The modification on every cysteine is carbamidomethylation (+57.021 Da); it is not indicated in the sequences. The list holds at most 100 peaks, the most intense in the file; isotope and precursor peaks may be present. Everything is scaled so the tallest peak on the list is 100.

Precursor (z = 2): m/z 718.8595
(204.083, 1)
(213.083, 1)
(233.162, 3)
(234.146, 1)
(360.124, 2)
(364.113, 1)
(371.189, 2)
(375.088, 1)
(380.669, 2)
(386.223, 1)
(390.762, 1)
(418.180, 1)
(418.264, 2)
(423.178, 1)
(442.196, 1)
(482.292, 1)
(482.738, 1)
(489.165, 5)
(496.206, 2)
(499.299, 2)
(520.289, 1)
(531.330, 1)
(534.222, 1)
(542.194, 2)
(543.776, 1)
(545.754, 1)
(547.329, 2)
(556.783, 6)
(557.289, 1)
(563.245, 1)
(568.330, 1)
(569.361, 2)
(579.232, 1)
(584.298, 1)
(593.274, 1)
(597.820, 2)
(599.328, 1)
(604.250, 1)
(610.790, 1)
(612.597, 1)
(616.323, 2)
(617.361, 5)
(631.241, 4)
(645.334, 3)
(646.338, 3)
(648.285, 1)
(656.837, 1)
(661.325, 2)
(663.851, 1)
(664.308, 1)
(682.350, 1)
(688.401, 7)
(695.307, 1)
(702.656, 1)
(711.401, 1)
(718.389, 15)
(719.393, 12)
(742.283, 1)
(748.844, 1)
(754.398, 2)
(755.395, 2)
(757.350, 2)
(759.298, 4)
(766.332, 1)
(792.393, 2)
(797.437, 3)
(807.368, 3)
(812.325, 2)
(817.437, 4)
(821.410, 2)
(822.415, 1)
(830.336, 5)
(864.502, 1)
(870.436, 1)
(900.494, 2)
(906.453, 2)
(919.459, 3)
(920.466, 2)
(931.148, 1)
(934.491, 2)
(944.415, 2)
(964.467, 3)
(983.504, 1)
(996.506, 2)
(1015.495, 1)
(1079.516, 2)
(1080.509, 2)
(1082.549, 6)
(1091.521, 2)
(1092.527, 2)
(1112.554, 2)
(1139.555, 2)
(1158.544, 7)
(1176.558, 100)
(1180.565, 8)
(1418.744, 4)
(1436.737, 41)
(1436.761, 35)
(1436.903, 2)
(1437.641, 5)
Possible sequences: {"FLPDM[Oxidation]EAAQALSK": 0.99}
Mass error: +1.9 ppm | Matched intensity: 38% | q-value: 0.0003 | Observed mass: 1435.704 Da | Residues whose order the peaks leave open: A8-Q9, A10-L11, S12-K13
Peak labels:
- 233.162: a2
- 234.146: y2
- 360.124: int. PDM[Oxidation]
- 418.264: y4
- 482.738: y9^2
- 489.165: int. PDM[Oxidation]E
- 617.361: y6
- 631.241: int. PDM[Oxidation]EAA
- 645.334: y12^2
- 688.401: y7
- 817.437: y8
- 964.467: y9
- 1079.516: y10
- 1112.554: y11-CH4SO
- 1158.544: y11-H2O
- 1176.558: y11

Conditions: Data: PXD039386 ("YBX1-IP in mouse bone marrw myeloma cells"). Material from Mus musculus was analysed. The proteins were cleaved with trypsin. Mass spectrometer Q Exactive HF, fragmentation CID.